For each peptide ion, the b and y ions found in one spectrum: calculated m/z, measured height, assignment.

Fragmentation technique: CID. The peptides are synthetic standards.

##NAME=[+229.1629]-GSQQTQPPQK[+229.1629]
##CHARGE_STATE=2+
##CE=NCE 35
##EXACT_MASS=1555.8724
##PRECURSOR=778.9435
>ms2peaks
| 376.276 | 6 | "y_1"
| 502.282 | 3 | "b_3"
| 504.334 | 2 | "y_2"
| 601.387 | 10 | "y_3"
| 630.341 | 8 | "b_4"
| 698.440 | 100 | "y_4"
| 731.389 | 15 | "b_5"
| 826.498 | 4 | "y_5"
| 859.447 | 68 | "b_6"
| 927.546 | 6 | "y_6"
| 956.500 | 3 | "b_7"
| 1055.605 | 2 | "y_7"
| 1181.611 | 4 | "b_9"
| 1183.663 | 1 | "y_8"
| 1270.695 | 2 | "y_9"
$$$$

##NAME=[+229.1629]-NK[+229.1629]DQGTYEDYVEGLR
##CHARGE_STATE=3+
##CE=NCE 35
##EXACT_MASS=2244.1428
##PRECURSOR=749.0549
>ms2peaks
| 344.213 | 4 | "b_1"
| 345.224 | 18 | "y_3"
| 351.239 | 4 | "b_2 2+"
| 408.753 | 100 | "b_3 2+"
| 472.782 | 11 | "b_4 2+"
| 474.267 | 4 | "y_4"
| 501.293 | 10 | "b_5 2+"
| 551.816 | 12 | "b_6 2+"
| 572.269 | 1 | "y_9 2+"
| 573.336 | 5 | "y_5"
| 622.793 | 2 | "y_10 2+"
| 633.348 | 12 | "b_7 2+"
| 651.304 | 2 | "y_11 2+"
| 697.869 | 17 | "b_8 2+"
| 701.471 | 3 | "b_2"
| 715.333 | 5 | "y_12 2+"
| 736.399 | 56 | "y_6"
| 755.383 | 17 | "b_9 2+"
| 816.498 | 9 | "b_3"
| 836.915 | 21 | "b_10 2+"
| 851.426 | 13 | "y_7"
| 886.449 | 20 | "b_11 2+"
| 944.557 | 2 | "b_4"
| 950.970 | 26 | "b_12 2+"
| 951.476 | 15 | "y_14 2+"
| 979.481 | 15 | "b_13 2+"
| 980.468 | 8 | "y_8"
| 1036.023 | 19 | "b_14 2+"
| 1143.532 | 8 | "y_9"
| 1244.579 | 3 | "y_10"
| 1301.601 | 5 | "y_11"
| 1394.732 | 2 | "b_8"
| 1429.659 | 18 | "y_12"
| 1544.686 | 2 | "y_13"
$$$$

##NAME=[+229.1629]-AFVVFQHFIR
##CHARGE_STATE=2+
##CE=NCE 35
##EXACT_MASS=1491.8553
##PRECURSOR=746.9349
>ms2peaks
| 288.203 | 4 | "y_2"
| 301.207 | 48 | "b_1"
| 435.271 | 10 | "y_3"
| 448.276 | 70 | "b_2"
| 473.767 | 5 | "y_7 2+"
| 529.803 | 86 | "b_7 2+"
| 547.344 | 80 | "b_3"
| 572.330 | 27 | "y_4"
| 596.835 | 2 | "y_9 2+"
| 603.337 | 62 | "b_8 2+"
| 646.413 | 79 | "b_4"
| 659.879 | 18 | "b_9 2+"
| 700.389 | 25 | "y_5"
| 793.481 | 33 | "b_5"
| 847.457 | 72 | "y_6"
| 921.540 | 100 | "b_6"
| 946.526 | 93 | "y_7"
| 1045.594 | 63 | "y_8"
| 1058.599 | 19 | "b_7"
| 1192.663 | 73 | "y_9"
| 1205.667 | 16 | "b_8"
| 1318.751 | 19 | "b_9"
$$$$

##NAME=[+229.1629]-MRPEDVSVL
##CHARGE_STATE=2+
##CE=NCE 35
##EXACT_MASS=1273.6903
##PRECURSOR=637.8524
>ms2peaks
| 231.170 | 2 | "y_2"
| 361.211 | 3 | "b_1"
| 372.207 | 15 | "b_4 2+"
| 429.721 | 100 | "b_5 2+"
| 457.751 | 1 | "y_8 2+"
| 479.255 | 18 | "b_6 2+"
| 517.312 | 7 | "b_2"
| 522.771 | 80 | "b_7 2+"
| 532.298 | 4 | "y_5"
| 572.305 | 53 | "b_8 2+"
| 614.365 | 6 | "b_3"
| 661.340 | 1 | "y_6"
| 743.407 | 2 | "b_4"
| 758.393 | 3 | "y_7"
| 858.434 | 9 | "b_5"
| 914.494 | 2 | "y_8"
| 957.503 | 7 | "b_6"
| 1044.535 | 20 | "b_7"
| 1143.603 | 4 | "b_8"
$$$$

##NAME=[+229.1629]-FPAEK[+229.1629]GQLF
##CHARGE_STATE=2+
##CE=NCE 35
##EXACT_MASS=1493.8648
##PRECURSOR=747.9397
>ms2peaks
| 377.239 | 39 | "b_1"
| 474.291 | 1 | "b_2"
| 516.318 | 10 | "b_5 2+"
| 544.829 | 7 | "b_6 2+"
| 545.328 | 5 | "b_3"
| 559.824 | 14 | "y_8 2+"
| 608.858 | 69 | "b_7 2+"
| 665.400 | 51 | "b_8 2+"
| 674.371 | 30 | "b_4"
| 821.508 | 16 | "y_5"
| 950.551 | 5 | "y_6"
| 1021.588 | 4 | "y_7"
| 1031.629 | 1 | "b_5"
| 1088.651 | 1 | "b_6"
| 1118.641 | 100 | "y_8"
$$$$

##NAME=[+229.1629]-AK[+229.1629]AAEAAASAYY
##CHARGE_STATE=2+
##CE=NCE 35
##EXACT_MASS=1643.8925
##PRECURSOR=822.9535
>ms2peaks
| 345.145 | 6 | "y_2"
| 500.813 | 25 | "b_6 2+"
| 536.332 | 42 | "b_7 2+"
| 571.850 | 75 | "b_8 2+"
| 615.366 | 91 | "b_9 2+"
| 650.885 | 100 | "b_10 2+"
| 729.502 | 2 | "b_3"
| 800.539 | 4 | "b_4"
| 929.582 | 4 | "b_5"
| 1000.619 | 6 | "b_6"
| 1071.656 | 6 | "b_7"
| 1142.693 | 6 | "b_8"
| 1229.725 | 2 | "b_9"
$$$$